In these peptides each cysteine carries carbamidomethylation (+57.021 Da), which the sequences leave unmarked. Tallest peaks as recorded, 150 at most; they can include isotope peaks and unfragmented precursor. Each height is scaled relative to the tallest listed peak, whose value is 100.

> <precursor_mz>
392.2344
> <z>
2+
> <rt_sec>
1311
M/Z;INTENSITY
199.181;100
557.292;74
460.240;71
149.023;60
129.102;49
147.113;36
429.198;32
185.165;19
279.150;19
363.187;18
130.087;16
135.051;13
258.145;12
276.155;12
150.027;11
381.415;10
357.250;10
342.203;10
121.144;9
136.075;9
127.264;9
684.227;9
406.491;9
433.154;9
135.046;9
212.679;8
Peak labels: 147.113 is y(1); 276.155 is y(2); 363.187 is y(3); 460.240 is y(4); 557.292 is y(5); 279.150 is y(5)^2+; 129.102 is y(1)-H2O; 130.087 is y(1)-NH3; 258.145 is y(2)-H2O; 199.181 is a(2)
Likeliest peptide: LLPPSEK
P(correct): 99%
Elemental formula: C36H62N8O11 | Precursor error: +0.6 ppm | Explained intensity: 63% | Bond coverage: 5 of 6 | Precursor neutral mass: 782.454 Da

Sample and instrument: Organism: Mus musculus. Recorded for this sample: fraction: SAX fraction pH 11. The digestion used trypsin. For these spectra the fragmentation method was HCD.